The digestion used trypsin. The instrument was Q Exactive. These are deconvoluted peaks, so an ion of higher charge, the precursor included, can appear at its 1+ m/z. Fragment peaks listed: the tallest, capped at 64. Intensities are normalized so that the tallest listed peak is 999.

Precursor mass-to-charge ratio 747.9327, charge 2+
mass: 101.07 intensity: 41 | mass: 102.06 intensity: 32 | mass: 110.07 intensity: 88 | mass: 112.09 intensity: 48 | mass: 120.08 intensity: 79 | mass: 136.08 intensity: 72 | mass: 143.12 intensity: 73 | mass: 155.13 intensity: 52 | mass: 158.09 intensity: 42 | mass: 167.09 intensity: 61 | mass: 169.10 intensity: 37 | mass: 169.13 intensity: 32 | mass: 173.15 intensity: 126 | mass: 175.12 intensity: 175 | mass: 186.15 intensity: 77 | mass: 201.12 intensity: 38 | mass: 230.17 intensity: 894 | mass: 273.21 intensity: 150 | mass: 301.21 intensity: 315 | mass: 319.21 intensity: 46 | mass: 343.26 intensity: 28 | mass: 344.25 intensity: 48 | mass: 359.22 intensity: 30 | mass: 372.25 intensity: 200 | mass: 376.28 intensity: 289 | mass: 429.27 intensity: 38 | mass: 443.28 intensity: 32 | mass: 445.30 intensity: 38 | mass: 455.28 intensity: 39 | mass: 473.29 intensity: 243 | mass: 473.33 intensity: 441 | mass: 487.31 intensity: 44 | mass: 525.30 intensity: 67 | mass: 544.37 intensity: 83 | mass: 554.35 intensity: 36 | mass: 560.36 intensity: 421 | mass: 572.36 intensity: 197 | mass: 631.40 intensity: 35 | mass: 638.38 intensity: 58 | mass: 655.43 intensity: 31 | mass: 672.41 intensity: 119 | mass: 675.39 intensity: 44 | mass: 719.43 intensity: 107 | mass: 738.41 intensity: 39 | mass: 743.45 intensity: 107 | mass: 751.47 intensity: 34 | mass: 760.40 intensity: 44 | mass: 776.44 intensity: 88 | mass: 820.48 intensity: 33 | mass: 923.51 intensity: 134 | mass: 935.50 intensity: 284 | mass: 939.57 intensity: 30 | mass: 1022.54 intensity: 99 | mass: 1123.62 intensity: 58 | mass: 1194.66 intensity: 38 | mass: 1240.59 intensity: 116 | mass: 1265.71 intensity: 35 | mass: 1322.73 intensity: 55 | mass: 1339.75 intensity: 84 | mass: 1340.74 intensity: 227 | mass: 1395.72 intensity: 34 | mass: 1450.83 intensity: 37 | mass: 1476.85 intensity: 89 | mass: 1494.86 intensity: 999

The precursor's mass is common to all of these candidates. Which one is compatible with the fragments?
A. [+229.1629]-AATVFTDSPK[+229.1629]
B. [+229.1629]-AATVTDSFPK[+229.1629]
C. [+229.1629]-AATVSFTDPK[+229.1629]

Answer: A
Count the b and y ions that match: 16 for A, 10 for B and 10 for C.

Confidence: 0.99
Peak identities:
* 120.08 = F immonium
* 201.12 = int TV
* 230.17 = cleaved tag
* 273.21 = a1+
* 301.21 = b1+
* 344.25 = a2+
* 372.25 = b2+
* 376.28 = y1+
* 445.30 = a3+
* 455.28 = b3-H2O+
* 473.29 = b3+
* 473.33 = y2+
* 544.37 = a4+
* 554.35 = b4-H2O+
* 560.36 = y3+
* 572.36 = b4+
* 675.39 = y4+
* 719.43 = b5+
* 776.44 = y5+
* 820.48 = b6+
* 923.51 = y6+
* 935.50 = b7+
* 1022.54 = b8+
* 1123.62 = y8+
* 1194.66 = y9+
* 1494.86 = p+